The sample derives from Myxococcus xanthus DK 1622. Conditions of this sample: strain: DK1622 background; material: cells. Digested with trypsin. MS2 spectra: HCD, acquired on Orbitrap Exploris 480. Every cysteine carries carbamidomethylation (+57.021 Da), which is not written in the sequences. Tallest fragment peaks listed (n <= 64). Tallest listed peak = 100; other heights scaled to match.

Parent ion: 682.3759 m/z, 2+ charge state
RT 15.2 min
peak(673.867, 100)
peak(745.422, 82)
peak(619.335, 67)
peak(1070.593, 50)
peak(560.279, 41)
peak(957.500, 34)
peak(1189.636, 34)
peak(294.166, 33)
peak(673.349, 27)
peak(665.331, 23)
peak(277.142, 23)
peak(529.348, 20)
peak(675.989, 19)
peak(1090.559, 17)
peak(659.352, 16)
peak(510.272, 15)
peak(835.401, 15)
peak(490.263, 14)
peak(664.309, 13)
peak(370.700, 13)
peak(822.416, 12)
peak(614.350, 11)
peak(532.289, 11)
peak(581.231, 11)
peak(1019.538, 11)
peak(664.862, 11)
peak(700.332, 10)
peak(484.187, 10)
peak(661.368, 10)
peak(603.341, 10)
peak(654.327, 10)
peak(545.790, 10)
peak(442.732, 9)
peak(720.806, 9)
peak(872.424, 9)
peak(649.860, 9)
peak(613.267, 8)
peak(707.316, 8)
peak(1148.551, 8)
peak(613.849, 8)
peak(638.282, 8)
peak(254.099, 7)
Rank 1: HRLPDSEALAVR
Confidence: 0.99
Mods: none | Formula: C58H98N20O18 | Monoisotopic mass: 1362.7368 Da | Bonds covered: 8 of 11 | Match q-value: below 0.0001 | Observed mass: 1362.737 Da
Fragment annotation:
m/z 277.142: b2-NH3
m/z 294.166: b2
m/z 510.272: b9++
m/z 529.348: y5
m/z 545.790: b10++
m/z 613.849: y11++
m/z 614.350: y11++ 13C
m/z 619.335: b5
m/z 673.867: precursor-NH3++
m/z 745.422: y7
m/z 835.401: b7
m/z 957.500: y9
m/z 1019.538: b9
m/z 1070.593: y10
m/z 1090.559: b10
m/z 1189.636: b11